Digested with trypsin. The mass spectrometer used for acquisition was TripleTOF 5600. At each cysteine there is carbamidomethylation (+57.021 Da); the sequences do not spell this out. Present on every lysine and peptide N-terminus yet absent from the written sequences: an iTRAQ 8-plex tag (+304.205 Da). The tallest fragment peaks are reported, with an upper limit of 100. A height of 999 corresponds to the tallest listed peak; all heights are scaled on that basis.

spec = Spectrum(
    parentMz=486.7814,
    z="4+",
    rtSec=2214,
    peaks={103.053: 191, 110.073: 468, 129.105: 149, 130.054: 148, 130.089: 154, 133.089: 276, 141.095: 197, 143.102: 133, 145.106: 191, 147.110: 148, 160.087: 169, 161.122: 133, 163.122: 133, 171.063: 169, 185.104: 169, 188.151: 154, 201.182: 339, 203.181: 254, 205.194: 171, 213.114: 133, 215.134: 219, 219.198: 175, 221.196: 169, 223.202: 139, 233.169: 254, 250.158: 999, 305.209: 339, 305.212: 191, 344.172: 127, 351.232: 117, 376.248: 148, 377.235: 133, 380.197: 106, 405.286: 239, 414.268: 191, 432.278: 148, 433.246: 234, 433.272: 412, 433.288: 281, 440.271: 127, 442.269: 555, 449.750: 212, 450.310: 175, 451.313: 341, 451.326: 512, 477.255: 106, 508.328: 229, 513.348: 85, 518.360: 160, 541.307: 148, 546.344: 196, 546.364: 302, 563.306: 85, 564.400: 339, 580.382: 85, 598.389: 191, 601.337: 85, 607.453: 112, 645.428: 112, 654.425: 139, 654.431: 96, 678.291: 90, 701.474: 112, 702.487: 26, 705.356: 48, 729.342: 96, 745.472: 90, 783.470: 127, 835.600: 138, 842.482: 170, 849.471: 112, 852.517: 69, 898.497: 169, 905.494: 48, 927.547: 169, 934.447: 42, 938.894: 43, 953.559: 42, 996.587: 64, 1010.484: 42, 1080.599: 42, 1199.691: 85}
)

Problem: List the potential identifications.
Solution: HVLEDVTTFFK (prob. 99%)

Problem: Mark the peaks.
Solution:
110.073  H immonium
305.212  cleaved tag
442.269  b1
449.750  b5(2+)
451.313  y1
513.348  a2
598.389  y2
654.425  b3
783.470  b4
898.497  b5
1080.599  b7-H2O

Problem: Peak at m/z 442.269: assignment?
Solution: The annotation at m/z 442.269 is b1, which stands for the first residue (H), charge 1+.

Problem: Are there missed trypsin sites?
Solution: No, none.